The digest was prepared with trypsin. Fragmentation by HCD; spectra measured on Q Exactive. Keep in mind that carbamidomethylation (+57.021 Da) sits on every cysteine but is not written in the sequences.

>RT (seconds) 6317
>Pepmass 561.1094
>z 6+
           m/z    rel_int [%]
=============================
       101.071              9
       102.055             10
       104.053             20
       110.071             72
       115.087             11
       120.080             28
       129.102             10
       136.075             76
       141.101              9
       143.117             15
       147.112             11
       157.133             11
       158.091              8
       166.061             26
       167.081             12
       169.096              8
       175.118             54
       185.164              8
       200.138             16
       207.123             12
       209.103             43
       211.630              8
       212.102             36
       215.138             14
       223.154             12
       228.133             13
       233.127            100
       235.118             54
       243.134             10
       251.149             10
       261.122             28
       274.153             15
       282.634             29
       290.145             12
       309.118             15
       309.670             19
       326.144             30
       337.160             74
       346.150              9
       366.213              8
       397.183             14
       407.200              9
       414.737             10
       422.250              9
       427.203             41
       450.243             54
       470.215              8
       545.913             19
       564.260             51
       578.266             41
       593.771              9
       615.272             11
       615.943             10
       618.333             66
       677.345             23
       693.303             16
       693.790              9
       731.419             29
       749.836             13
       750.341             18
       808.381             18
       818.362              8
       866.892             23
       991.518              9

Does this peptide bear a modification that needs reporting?
No.

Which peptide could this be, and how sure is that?
1. AHQLPALPYPNNALEPHIDETTMMIHHDR (0.99)

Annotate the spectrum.
233.127 int PY-CO
136.075 Y immonium
337.160 b3
110.071 H immonium
618.333 b6
450.243 b4
175.118 y1
235.118 int PH
564.260 y4
209.103 b2
578.266 y14^3
427.203 y3
212.102 int PN
326.144 int PNN
731.419 b7
282.634 y4^2
261.122 int PY
677.345 y5
866.892 y14^2
104.053 M immonium
545.913 y13^3
309.670 b6^2
808.381 y6
750.341 y12^2+i
693.303 y11^2
274.153 b5^2
215.138 int LE-CO
397.183 int PNNA
749.836 y12^2
207.123 int PH-CO
223.154 int HI-CO
290.145 y2
251.149 int HI
243.134 int LE
414.737 b8^2
102.055 E immonium
422.250 a4
141.101 int PA-CO
101.071 Q immonium
470.215 y7^2
366.213 b7^2
158.091 y1-NH3
169.096 int PA
818.362 y13^2